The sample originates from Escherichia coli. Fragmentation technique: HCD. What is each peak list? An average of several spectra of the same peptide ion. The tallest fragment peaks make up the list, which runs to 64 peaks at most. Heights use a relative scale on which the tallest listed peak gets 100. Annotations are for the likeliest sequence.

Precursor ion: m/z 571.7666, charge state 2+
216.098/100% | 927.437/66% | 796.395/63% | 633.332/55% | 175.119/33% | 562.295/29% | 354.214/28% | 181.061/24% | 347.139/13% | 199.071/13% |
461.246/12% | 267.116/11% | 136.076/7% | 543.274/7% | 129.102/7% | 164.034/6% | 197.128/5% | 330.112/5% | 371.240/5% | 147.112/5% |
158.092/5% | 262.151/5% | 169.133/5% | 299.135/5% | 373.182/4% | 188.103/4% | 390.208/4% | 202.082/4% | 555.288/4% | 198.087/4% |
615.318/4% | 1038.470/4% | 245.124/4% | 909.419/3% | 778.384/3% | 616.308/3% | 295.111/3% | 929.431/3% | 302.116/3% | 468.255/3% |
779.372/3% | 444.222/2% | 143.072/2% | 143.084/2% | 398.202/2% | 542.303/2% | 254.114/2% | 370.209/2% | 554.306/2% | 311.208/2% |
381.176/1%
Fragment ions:
b2 216.10
y8 927.44
y7 796.40
y6 633.33
y1 175.12
y5 562.30
b3 347.14
b2-NH3 199.07
y4 461.25
internal MY-CO 267.12
Imm-Y 136.08
b3-NH3 330.11
y1-NH3 158.09
y2 262.15
y3-NH3 373.18
a2 188.10
y3 390.21
b2-H2O 198.09
y6-H2O 615.32
y9-NH3 1038.47
y2-NH3 245.12
y8-H2O 909.42
y7-H2O 778.38
y6-NH3 616.31
internal MY 295.11
y7-NH3 779.37
y4-NH3 444.22
Suggested sequence: SQMYATAQSR
Probability: 99%
Also possible: n/a
Formula: C46H75N15O17S
Matched intensity: 78%